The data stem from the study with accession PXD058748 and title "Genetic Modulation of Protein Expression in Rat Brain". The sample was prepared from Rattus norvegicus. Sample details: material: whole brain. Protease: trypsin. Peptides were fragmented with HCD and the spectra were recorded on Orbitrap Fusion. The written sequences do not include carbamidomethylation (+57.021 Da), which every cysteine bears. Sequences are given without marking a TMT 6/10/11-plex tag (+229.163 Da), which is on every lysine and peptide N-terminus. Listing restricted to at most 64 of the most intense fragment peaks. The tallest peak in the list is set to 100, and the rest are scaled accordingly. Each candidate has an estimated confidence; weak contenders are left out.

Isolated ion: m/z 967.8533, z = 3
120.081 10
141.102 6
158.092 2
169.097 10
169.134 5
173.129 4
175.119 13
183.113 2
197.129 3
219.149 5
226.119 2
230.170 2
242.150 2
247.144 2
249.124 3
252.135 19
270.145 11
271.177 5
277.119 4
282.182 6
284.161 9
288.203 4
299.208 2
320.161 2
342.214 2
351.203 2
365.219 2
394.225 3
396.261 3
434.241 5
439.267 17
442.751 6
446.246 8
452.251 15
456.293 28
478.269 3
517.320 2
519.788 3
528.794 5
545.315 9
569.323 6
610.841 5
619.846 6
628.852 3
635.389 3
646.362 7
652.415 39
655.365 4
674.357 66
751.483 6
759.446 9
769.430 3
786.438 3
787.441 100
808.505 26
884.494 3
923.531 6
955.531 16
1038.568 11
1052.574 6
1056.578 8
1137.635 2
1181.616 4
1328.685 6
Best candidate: SEVEIPATVTAFVFEEDGVPVPALR [secure, 99%]
Mods: only the fixed ones | Elemental formula: C130[13C]4H210N29[15N]O41 | Calculated monoisotopic mass: 2900.5374 Da | Matched intensity: 84% | Backbone bonds with an ion: 17 of 24 | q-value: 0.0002 | Neutral mass: 2900.538 Da | Residues the ladder does not order: S1-E2, V9-V13, P20-V21, P22-A23
Identified fragments:
175.119 y1
288.203 y2
456.293 y4
652.415 y6
751.483 y7
808.505 y8
923.531 y9
1052.574 y10
1181.616 y11
1328.685 y12
446.246 b2
545.315 b3
674.357 b4
787.441 b5
884.494 b6
955.531 b7
1056.578 b8
158.092 y1-NH3
271.177 y2-NH3
342.214 y3-NH3
439.267 y4-NH3
635.389 y6-NH3
769.430 b5-H2O
1038.568 b8-H2O
1137.635 b9-H2O
517.320 a3
646.362 a4
759.446 a5
141.102 int PA-CO
169.097 int PA
169.134 int VP-CO
197.129 int VP
219.149 int FV-CO
247.144 int FV
249.124 int FE-CO
252.135 int PAT-H2O
270.145 int PAT
277.119 int FE
282.182 int IPA
320.161 int TAF
365.219 int PVPA
120.081 imm F
230.170 whole tag